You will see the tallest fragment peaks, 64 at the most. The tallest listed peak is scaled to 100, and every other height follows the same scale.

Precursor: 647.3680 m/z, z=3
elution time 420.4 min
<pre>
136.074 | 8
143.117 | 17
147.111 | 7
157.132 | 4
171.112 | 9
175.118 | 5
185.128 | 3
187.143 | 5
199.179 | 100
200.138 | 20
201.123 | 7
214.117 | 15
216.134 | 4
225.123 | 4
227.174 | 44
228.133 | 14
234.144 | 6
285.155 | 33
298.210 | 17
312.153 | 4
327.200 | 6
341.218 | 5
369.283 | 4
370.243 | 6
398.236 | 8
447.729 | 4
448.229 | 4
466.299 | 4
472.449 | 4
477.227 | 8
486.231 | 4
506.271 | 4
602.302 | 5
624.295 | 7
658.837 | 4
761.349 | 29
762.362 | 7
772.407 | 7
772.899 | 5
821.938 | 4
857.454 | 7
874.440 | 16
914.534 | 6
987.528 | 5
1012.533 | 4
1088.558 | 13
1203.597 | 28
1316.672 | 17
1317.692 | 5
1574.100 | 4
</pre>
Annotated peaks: 147.111: y1, 234.144: y2, 477.227: y4, 624.295: y5, 761.349: y6, 874.440: y7, 987.528: y8, 1088.558: y9, 1203.597: y10, 602.302: y10²⁺, 1316.672: y11, 658.837: y11²⁺, 772.407: y13²⁺, 821.938: y14²⁺, 857.454: y15²⁺, 227.174: b2, 298.210: b3, 216.134: y2-H2O, 199.179: a2, 143.117: int. AV-CO, 157.132: int. LA-CO, 171.112: int. AV, 185.128: int. LA, 200.138: int. NL-CO, 214.117: int. VN, 228.133: int. NL, 285.155: int. AVN, 327.200: int. VNL, 341.218: int. NLL, 398.236: int. LAVN
Possible peptides:
  ILAVNLLDTIIHFNESK (secure)
Modifications: none
Formula: C89H146N22O26
Calculated monoisotopic mass: 1939.0779 Da
From protein: Importin N-terminal domain-containing protein (TRIADDRAFT_56375, B3RXY7)
Position in protein: 313-329
Precursor neutral mass: 1939.082 Da
Residues the ladder does not order: N5-L6, N14-E15

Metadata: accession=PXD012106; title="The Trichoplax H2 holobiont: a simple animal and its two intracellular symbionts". The sample was taken from Trichoplax sp. H2. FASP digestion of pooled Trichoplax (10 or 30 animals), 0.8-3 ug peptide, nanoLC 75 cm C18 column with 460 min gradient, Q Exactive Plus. Conditions of this sample: material: whole animals. Peptides were produced with trypsin as the protease. Dissociation method: HCD.